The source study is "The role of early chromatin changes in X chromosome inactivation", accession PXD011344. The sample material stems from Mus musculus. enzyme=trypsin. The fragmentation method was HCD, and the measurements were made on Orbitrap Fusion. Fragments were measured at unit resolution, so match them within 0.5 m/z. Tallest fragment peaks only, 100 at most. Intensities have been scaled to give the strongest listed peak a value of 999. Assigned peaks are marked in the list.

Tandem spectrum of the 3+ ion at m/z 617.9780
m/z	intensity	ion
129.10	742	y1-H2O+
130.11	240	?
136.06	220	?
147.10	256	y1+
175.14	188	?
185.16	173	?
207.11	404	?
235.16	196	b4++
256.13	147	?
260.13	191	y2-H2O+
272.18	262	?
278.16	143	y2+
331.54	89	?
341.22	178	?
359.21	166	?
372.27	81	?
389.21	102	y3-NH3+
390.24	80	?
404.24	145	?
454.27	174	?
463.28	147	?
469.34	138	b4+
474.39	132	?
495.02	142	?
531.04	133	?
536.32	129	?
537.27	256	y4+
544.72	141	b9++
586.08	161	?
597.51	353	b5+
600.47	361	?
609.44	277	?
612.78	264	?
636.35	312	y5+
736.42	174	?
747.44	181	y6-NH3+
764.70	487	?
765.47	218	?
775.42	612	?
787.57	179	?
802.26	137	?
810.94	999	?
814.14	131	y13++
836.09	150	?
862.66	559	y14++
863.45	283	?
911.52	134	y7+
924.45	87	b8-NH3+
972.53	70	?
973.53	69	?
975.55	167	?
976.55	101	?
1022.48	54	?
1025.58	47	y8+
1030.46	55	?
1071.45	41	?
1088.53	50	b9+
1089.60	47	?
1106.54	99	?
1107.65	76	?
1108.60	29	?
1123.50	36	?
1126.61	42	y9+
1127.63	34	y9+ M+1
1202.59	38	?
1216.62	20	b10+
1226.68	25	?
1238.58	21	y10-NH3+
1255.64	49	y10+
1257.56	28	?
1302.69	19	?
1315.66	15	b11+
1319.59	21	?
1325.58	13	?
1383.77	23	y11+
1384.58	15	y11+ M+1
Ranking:
* KPGWKETNFQVMQMK (prob. 0.99)
Share of listed intensity explained: 33%
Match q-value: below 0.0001
Neutral mass: 1850.912 Da
Stretches of unproven order: G3-W4, M12-Q13